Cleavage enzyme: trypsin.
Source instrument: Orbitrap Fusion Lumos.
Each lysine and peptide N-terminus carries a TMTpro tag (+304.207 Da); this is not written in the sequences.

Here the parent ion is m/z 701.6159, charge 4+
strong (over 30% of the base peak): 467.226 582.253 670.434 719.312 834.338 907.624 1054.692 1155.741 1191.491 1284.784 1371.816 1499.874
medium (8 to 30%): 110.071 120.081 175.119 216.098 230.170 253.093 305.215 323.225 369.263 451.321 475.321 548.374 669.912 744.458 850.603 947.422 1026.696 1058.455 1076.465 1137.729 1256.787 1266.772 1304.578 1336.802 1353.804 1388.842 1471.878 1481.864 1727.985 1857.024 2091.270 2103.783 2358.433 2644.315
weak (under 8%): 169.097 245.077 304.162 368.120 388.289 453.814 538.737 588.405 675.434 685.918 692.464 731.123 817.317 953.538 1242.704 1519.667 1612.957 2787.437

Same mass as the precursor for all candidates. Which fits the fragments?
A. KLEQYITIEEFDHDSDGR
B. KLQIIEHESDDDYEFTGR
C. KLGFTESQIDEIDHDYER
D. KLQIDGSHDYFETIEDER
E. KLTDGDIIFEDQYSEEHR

Answer: C

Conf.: 0.99
Labelled peaks:
ion	m/z
imm H	110.071
imm F	120.081
y1	175.119
SQ internal	216.098
DE internal	245.077
DH internal	253.093
y2	304.162
tag ion	305.215
DHD internal	368.120
b1++	369.263
y3	467.226
y8++	538.737
y4	582.253
y5	719.312
y6-NH3	817.317
y6	834.338
b2	850.603
b3	907.624
y7	947.422
a4	1026.696
b4	1054.692
y8-H2O	1058.455
y8	1076.465
b5-H2O	1137.729
b5	1155.741
y9	1191.491
a6	1256.787
b6-H2O	1266.772
b6	1284.784
y10	1304.578
b7-H2O	1353.804
b7	1371.816
a8	1471.878
b8-H2O	1481.864
b8	1499.874
y12	1519.667
b9	1612.957
b10	1727.985
b11	1857.024